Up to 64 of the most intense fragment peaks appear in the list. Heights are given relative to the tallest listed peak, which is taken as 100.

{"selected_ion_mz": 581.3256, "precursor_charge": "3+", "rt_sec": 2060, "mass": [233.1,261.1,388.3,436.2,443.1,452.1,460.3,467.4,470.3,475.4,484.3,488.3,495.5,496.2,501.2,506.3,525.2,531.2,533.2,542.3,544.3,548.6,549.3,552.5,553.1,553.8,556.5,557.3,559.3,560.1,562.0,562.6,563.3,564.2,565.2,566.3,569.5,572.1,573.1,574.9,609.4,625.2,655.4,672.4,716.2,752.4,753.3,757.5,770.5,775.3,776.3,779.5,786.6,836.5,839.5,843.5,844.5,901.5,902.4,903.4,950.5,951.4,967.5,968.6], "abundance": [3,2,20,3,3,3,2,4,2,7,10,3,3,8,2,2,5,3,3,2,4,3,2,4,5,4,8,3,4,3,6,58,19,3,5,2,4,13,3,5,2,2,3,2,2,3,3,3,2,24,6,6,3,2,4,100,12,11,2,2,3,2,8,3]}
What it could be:
* VAKLLNISQPLENM[Oxidation]R (almost certain)
Mods: oxidation on M14; Chemical formula: C75H132N22O23S; Monoisotopic mass: 1740.9556 Da; Error: -0.4 ppm; Intensity explained: 22%
Peak identities: y6++ (388.3), y3 (436.2), b9++ (484.3), y8++ (496.2), y4 (565.2), y4 isotope (566.3), y10++ (609.4), b7 (752.4), y6 (775.3), y6 isotope (776.3), b8 (839.5), y7 (903.4), b9 (967.5), b9 isotope (968.6)

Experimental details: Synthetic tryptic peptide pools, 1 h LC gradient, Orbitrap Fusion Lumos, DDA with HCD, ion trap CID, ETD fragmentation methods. The sample: run type: standard; material: synthetic tryptic peptide pool. Fragmentation: CID. Fragment tolerance: 0.5 m/z. The sample consists of synthetic peptides.